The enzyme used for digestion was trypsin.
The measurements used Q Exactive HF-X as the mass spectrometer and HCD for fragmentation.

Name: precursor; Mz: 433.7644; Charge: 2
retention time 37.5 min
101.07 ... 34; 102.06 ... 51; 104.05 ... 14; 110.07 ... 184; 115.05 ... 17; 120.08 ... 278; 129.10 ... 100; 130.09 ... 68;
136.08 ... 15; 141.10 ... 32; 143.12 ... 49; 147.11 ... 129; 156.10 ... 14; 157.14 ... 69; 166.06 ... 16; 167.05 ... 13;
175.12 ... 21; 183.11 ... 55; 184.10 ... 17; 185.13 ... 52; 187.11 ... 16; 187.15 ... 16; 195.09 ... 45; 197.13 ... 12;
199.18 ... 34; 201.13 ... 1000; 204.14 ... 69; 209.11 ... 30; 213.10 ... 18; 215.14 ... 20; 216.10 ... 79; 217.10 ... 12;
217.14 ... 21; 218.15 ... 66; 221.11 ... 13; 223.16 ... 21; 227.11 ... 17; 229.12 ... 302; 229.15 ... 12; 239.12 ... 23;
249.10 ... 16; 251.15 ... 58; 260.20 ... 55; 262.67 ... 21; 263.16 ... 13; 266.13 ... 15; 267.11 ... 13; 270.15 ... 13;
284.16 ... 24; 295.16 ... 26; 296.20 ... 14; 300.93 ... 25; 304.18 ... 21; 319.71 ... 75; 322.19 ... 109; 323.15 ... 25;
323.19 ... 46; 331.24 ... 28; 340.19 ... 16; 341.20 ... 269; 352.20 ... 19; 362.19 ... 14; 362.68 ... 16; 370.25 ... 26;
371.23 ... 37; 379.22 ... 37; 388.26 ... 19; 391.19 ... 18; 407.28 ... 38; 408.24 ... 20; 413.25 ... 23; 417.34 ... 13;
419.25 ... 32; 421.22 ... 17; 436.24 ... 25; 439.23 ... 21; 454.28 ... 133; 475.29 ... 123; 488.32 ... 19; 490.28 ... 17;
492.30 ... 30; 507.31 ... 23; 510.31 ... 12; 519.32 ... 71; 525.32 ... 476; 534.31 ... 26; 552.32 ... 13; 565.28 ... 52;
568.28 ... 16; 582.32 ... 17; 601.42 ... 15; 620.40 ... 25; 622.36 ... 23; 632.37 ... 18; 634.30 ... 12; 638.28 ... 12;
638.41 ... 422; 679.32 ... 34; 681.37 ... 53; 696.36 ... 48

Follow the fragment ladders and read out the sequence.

The neutral mass of the precursor (m/z 433.7644, 2+) is 865.514 Da.

y series, read from the C-terminus, beginning at water plus a proton (19.018):
y1 147.11: +128.09 = K
y2 204.14: +57.03 = G
y3 341.20: +137.06 = H
y4 454.28: +113.08 = L/I
y5 525.32: +71.04 = A
y6 638.41: +113.09 = L/I
Whole peptide (MH+) minus the last y ion: 228.11 = a mass that would fit D + L/I, or E + V, or M + P

b fragments, read from the N-terminus, starting with one proton (1.007):
b2 229.12: +228.11 = a mass that would fit D + L/I, or E + V, or M + P
b4 413.25: +184.13 = a mass that would fit A + L/I

Putting the steps together: [gap 228.11]LALHGK. This is not a full sequence. Any L could be I.

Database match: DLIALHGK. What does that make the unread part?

DL accounts for the 228.11 gap (calc. 228.111).
Whole peptide: calculated 865.502 Da, measured 865.514.

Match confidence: 99%
Annotated peaks: 110.07 is immonium H | 129.10 is y1-H2O | 130.09 is y1-NH3 | 147.11 is y1 | 157.14 is internal IA-CO | 185.13 is internal IA | 187.11 is y2-NH3 | 195.09 is internal HG | 201.13 is a2 | 204.14 is y2 | 223.16 is internal LH-CO | 229.12 is b2 | 251.15 is internal LH | 263.16 is y5++ | 319.71 is y6++ | 322.19 is internal ALH | 323.19 is y3-H2O | 341.20 is y3 | 379.22 is internal ALHG | 413.25 is b4 | 454.28 is y4 | 525.32 is y5 | 638.41 is y6